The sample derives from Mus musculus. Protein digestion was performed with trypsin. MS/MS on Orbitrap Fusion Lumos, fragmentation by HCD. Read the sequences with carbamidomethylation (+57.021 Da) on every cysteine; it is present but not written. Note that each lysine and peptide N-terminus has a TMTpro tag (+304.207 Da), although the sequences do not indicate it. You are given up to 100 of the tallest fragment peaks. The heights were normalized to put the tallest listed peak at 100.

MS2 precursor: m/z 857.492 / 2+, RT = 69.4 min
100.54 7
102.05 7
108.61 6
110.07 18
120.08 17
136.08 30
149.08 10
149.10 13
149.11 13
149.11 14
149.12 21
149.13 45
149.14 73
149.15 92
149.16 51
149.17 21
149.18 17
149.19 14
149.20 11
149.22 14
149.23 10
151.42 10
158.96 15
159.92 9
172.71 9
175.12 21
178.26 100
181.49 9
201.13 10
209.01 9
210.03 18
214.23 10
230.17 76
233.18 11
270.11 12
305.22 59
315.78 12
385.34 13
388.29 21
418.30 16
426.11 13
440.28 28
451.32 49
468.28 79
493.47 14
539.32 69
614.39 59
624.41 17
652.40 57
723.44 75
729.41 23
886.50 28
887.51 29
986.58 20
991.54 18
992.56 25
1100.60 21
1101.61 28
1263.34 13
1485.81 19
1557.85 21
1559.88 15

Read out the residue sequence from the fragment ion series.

The precursor ion (m/z 857.492, charge 2+) has a neutral mass of 1712.969 Da.

y series | from C-terminus | start H2O + H+ (19.018):
y1 451.32: +432.30 = K(+304.21)
y2 614.39: +163.07 = Y
y3 729.41: +115.02 = D
y5 991.54: +262.13 = a gap (could be V + Y, in either order)
From the last y ion to the whole peptide (MH+): 722.44 = a gap of unknown composition

b ions, from the N-terminus, starting at a proton (1.007):
b1 468.28: +467.27 = Y with the terminal +304.21
b2 539.32: +71.04 = A
b3 652.40: +113.08 = L/I
b4 723.44: +71.04 = A
b5 886.50: +163.06 = Y
b7 1100.60: +214.10 = a gap (could be D + V, in either order)
(MH+ - H2O) less the final b ion: 595.37 = a gap (could be K(+304.21) + Y, in either order)

b 886.50 plus y 729.41 differs from the neutral mass plus two protons by 99.07 = V

Matched peptide: YALAYVDYK. Calculated mass: 1712.963 Da. Caveat: nothing in these steps tells L from I.

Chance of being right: 99%
Explained peaks:
- 451.32: y1
- 614.39: y2
- 729.41: y3
- 991.54: y5
- 468.28: b1
- 539.32: b2
- 652.40: b3
- 723.44: b4
- 886.50: b5
- 1100.60: b7
- 440.28: a1
- 624.41: a3
- 136.08: immonium Y
- 305.22: tag ion
- 887.51: b5 M+1
- 1101.61: b7 M+1